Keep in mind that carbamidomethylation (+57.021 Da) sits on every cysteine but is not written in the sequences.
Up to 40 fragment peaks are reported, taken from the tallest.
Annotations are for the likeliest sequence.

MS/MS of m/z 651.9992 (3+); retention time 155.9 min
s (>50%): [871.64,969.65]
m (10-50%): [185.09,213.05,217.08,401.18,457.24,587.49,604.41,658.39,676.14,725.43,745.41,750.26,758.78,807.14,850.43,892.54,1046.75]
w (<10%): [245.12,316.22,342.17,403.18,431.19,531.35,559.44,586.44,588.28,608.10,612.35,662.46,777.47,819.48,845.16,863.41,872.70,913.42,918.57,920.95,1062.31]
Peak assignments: 401.18 (y(3) +LLR); 587.49 (y(5) +GE); 658.39 (y(6) +A); 745.41 (y(7) +S); 892.54 (y(8) +F); 676.14 (y(12)(2+)); 807.14 (y(14)(2+) +DF); 871.64 (y(15)(2+) +E); 920.95 (y(16)(2+) +V); 213.05 (b(2) +LV); 342.17 (b(3) +E); 457.24 (b(4) +D); 604.41 (b(5) +F); 777.47 (b(14)(2+)); 185.09 (a(2))
Peptide: LVEDFGYTHFSAGELLR - very high, 99%
Modified residues: none
Bonds covered: 10 of 16
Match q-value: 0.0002
Organism: Leishmania donovani
Precursor neutral mass: 1952.976 Da
Residues whose order the peaks leave open: G6-H9, G13-E14, L15-R17

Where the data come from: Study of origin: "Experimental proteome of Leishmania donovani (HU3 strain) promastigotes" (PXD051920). Taxonomy: Leishmania donovani. Deep proteome profiling of Leishmania donovani HU3 promastigotes used for proteogenomic re-annotation of the genome, including new protein-coding genes, N-terminal extensions and post-translational modifications. A single cultured sample was digested by different procedures (S-Trap or in-gel, trypsin or chymotrypsin) and analysed by LC-MS/MS; there are no experimental groups. Sample conditions: strain: HU3; material: promastigote cells; time: mid-logarithmic growth phase; medium: RPMI with 10% fetal bovine serum and hemin. Enzymatic digestion was performed using trypsin. Analysis was carried out on LTQ Orbitrap Velos. Fragment masses are of low resolution, good to about 0.5 m/z.